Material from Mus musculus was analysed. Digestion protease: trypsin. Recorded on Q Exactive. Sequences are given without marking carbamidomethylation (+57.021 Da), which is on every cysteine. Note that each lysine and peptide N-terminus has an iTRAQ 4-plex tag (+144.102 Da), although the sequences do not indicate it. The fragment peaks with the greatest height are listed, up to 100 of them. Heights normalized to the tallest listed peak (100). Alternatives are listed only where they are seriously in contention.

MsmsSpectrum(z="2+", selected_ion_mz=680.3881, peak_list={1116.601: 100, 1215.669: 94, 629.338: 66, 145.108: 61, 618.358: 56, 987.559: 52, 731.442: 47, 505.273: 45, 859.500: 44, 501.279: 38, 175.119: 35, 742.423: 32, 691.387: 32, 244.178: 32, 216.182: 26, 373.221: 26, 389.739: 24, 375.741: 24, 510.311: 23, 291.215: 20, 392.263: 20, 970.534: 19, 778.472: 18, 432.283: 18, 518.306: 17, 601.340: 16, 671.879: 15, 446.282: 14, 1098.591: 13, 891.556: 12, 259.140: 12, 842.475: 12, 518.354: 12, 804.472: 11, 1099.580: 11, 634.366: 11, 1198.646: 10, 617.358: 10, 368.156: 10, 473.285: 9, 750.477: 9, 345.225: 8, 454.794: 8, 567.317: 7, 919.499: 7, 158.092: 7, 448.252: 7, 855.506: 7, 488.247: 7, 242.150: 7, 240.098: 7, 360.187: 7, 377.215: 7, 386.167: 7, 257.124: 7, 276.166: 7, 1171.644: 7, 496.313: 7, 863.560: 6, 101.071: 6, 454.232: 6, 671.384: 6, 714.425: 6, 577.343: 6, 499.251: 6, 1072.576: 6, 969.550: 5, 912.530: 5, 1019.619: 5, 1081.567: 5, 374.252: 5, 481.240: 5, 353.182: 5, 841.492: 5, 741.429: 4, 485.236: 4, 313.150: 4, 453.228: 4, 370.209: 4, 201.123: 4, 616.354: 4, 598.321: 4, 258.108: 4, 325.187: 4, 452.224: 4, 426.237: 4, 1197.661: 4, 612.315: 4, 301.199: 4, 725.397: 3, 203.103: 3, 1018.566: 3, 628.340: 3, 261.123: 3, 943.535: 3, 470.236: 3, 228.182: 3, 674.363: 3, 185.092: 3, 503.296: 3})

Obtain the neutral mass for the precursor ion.
First m/z − 1.00728, then × 2: 1358.762 Da.

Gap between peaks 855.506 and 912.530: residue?
The spacing comes out at 57.024. That corresponds to glycine (G), residue mass 57.021.

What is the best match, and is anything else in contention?
VEQQIIGATTR (99%)

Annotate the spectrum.
101.071 → Q immonium
145.108 → tag ion
158.092 → y1-NH3
175.119 → y1
185.092 → int. TT-H2O
203.103 → int. TT
216.182 → a1
240.098 → int. EQ-H2O
242.150 → int. QI
244.178 → b1
257.124 → int. QQ
258.108 → int. EQ
259.140 → y2-NH3
276.166 → y2
345.225 → a2
360.187 → y3-NH3
368.156 → int. EQQ-H2O
370.209 → int. QQI
373.221 → b2
377.215 → y3
386.167 → int. EQQ
448.252 → y4
473.285 → a3
488.247 → y5-NH3
499.251 → int. EQQI
501.279 → b3
505.273 → y5
601.340 → a4
612.315 → b4-NH3
618.358 → y6
629.338 → b4
671.384 → prec-H2O^2
671.879 → prec-NH3^2
714.425 → a5
725.397 → b5-NH3
731.442 → y7
742.423 → b5
841.492 → y8-H2O
842.475 → y8-NH3
855.506 → b6
859.500 → y8
912.530 → b7
969.550 → y9-H2O
970.534 → y9-NH3
987.559 → y9
1098.591 → y10-H2O
1099.580 → y10-NH3
1116.601 → y10

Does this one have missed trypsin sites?
Missed cleavages: none.

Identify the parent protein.
Dynein axonemal heavy chain 1 (Dnah1, E9Q8T7), residues 134 to 144.

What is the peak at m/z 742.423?
That's b5 at m/z 742.423, in other words the first 5 residues (VEQQI), charge 1+.

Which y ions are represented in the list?
y1, y2, y3, y4, y5, y6, y7, y8, y9 and y10.